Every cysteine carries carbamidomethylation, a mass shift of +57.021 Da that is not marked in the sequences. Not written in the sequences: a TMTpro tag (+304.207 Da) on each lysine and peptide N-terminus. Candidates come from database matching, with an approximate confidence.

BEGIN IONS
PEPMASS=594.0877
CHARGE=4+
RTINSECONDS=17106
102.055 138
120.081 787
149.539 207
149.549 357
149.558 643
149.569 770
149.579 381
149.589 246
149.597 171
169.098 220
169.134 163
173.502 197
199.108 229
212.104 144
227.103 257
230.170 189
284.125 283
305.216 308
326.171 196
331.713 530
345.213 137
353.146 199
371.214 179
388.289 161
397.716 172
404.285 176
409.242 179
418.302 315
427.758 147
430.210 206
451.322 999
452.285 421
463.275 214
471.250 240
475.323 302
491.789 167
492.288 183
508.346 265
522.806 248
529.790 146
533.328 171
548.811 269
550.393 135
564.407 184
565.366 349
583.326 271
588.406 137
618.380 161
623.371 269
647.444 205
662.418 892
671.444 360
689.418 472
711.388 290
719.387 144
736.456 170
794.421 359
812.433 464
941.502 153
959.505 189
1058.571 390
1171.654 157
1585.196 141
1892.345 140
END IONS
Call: FMQTFVLAPEGSVPNK - good
PTMs: only the fixed ones; Formula: C97[13C]14H175N21[15N]4O29S; Monoisotopic mass: 2372.3059 Da; Matched intensity: 38%; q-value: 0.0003; Protein match: Ras GTPase-activating protein-binding protein 2 (G3bp2, P97379); Organism: Mus musculus; Residues the ladder does not order: A8-V13
Peak assignments: 451.322: y1 | 662.418: y3 | 120.081: imm F | 331.713: y3++ | 812.433: b4 | 452.285: b1 | 1058.571: b6 | 794.421: b4-H2O | 565.366: y2 | 305.216: whole tag | 711.388: b3 | 284.125: PEG internal | 583.326: b2 | 959.505: b5 | 1171.654: b7 | 102.055: imm E

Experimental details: Material from Mus musculus was analysed. For digestion, trypsin was used. Fragmentation by HCD; spectra measured on Orbitrap Fusion.